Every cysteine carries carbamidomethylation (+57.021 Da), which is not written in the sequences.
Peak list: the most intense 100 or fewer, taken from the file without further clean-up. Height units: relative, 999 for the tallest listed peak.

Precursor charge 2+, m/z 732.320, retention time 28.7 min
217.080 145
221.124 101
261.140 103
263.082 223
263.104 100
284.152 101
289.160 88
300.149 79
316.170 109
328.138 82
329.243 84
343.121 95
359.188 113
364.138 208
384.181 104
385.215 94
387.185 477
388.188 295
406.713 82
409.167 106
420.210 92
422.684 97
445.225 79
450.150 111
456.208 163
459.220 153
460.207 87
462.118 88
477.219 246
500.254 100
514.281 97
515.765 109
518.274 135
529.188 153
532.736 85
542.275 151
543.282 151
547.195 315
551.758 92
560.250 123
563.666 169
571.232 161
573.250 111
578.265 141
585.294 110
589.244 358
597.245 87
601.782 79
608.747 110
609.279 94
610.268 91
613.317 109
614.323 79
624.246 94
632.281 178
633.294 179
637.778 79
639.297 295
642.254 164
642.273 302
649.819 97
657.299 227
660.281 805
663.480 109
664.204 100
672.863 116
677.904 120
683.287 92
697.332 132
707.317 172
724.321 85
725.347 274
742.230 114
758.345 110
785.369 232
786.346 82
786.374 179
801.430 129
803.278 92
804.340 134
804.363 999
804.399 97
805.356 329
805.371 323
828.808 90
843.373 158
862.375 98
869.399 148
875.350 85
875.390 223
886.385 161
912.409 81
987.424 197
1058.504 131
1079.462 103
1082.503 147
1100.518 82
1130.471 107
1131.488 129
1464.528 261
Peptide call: SDIASDAPETLTDE
Estimated confidence: 50%
Close rivals: SDLASDAPETLTDE (50%)
The I/L forms fit the peaks equally well.
Fragment matches (first sequence):
263.082	y2
364.138	y3
387.185	b4
445.225	internal ETLT
456.208	b5-H2O
477.219	y4
560.250	y5-H2O
571.232	b6-H2O
578.265	y5
589.244	b6
642.273	b7-H2O
660.281	b7
707.317	y6
786.346	y7-H2O
804.363	y7
805.371	y7 iso1
875.390	y8
886.385	b9
987.424	b10
1082.503	b11-H2O
1100.518	b11
1130.471	y11-H2O

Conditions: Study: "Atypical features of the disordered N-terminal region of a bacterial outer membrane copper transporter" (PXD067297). The specimen is from Caulobacter vibrioides NA1000. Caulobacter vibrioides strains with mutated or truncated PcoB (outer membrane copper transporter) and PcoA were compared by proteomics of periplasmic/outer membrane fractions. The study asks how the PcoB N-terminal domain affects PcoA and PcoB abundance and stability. Sample details: strain: NA1000; medium: PYE. The protein sample was treated with trypsin for digestion. Instrument: timsTOF Pro.